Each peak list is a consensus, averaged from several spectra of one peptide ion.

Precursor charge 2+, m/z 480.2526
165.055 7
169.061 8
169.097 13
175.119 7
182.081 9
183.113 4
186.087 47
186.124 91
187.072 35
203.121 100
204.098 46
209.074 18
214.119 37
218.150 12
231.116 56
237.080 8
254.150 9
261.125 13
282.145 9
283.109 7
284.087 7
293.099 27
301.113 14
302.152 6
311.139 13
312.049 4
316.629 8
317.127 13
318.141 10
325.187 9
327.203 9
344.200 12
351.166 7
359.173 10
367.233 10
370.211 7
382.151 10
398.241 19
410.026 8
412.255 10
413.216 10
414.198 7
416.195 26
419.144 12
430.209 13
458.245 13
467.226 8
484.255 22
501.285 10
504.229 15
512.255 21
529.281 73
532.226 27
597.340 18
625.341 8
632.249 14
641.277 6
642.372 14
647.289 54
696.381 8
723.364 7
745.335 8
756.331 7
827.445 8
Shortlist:
1) MVINALNAN, 0.99
PTMs: none; Chemical formula: C40H70N12O13S; Calculated monoisotopic mass: 958.4906 Da; Organism: Escherichia coli; Residues the ladder does not order: M1-V2
Peaks accounted for:
- y2-H2O, 186.09
- y2-NH3, 187.07
- a2, 203.12
- y2, 204.10
- b2, 231.12
- y3-NH3, 301.11
- y3, 318.14
- internal VIN, 327.20
- b3, 344.20
- internal ALNA, 370.21
- internal VINA, 398.24
- internal INAL, 412.26
- y4-H2O, 413.22
- y4-NH3, 414.20
- b4, 458.25
- a5, 501.29
- b5-NH3, 512.26
- b5, 529.28
- b6-NH3, 625.34
- b8, 827.45

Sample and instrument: Sample: Escherichia coli. For these spectra the fragmentation method was HCD.